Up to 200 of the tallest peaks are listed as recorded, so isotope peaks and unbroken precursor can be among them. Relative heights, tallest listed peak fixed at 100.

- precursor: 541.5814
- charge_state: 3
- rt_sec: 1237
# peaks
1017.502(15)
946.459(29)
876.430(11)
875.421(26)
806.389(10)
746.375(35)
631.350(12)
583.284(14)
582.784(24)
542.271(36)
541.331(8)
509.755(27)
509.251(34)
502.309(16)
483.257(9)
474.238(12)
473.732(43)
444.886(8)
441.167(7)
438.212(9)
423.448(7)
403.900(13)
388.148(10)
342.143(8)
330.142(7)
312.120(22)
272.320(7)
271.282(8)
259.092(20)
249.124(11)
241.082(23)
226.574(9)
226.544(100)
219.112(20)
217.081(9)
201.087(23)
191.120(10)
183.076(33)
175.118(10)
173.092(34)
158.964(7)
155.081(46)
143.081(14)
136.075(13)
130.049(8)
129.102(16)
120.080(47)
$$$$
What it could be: {"EAEEFAAEDEAQRK": "99%"}
Modifications: none; Formula: C67H103N19O28; Calculated monoisotopic mass: 1621.7220 Da; Precursor error: +0.2 ppm; Intensity explained: 61%; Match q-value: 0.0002; Observed mass: 1621.722 Da; Order not shown by the fragments: E1-A2, A11-K14
Peak identities:
120.080 imm F
129.102 y1-H2O
143.081 AA internal
173.092 a2
183.076 b2-H2O
201.087 b2
219.112 FA internal
241.082 EE-H2O internal
259.092 EE internal
312.120 b3-H2O
438.212 y7++
473.732 y8++
474.238 y8++ iso1
502.309 y4
509.251 y9++
509.755 y9++ iso1
582.784 y10++
583.284 y10++ iso1
631.350 y5
746.375 y6
875.421 y7
876.430 y7 iso1
946.459 y8
1017.502 y9

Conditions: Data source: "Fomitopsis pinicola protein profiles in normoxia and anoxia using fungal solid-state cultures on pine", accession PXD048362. The sample was taken from Fomitopsis pinicola. The digestion used trypsin. The instrument in this experiment was Orbitrap Exploris 480.